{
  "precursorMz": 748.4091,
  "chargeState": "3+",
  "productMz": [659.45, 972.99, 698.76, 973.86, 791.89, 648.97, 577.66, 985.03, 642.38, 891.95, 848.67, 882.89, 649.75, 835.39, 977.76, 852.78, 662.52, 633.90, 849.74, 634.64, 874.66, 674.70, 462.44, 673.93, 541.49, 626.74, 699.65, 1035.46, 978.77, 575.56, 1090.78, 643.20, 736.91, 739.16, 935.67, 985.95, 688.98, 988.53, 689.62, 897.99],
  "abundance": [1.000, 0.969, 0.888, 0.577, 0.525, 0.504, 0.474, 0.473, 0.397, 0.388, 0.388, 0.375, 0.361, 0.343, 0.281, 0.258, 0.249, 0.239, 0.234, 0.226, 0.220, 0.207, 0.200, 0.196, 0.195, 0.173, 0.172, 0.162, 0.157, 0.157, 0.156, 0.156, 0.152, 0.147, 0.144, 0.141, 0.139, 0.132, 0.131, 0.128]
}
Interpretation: AHVVHPITAVQLEWSLWTR - 99%
Chemical formula: C105H159N29O26; Calculated mass: 2242.2011 Da; Mass error: +1.9 ppm; Explained intensity: 55%; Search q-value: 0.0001; Protein match: NADP-dependent oxidoreductase domain-containing protein (SELMODRAFT_267791, D8RU64); Protein positions: 165-183; Organism: Selaginella moellendorffii
Peak labels:
ion	m/z
y3	462.44
y4	575.56
y5	662.52
y6	848.67
y7	977.76
y8	1090.78
y10++	659.45
b11++	577.66
b12++	633.90
b13++	698.76
b14++	791.89
b15++	835.39
b16++	891.95
b17++	985.03
b18++	1035.46
b13-H2O++	689.62
b16-H2O++	882.89
y6 iso1	849.74
y7 iso1	978.77

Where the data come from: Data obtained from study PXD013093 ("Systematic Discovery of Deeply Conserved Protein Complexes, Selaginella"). The sample was sourced from Selaginella moellendorffii. Sample details: run type: fraction series; material: green tissue; extract: native protein extract, size exclusion chromatography; fraction: SEC fraction 26. Protein cleavage by trypsin. Recorded on Orbitrap Fusion Lumos. Low-resolution MS/MS; allow 0.5 m/z on fragment masses.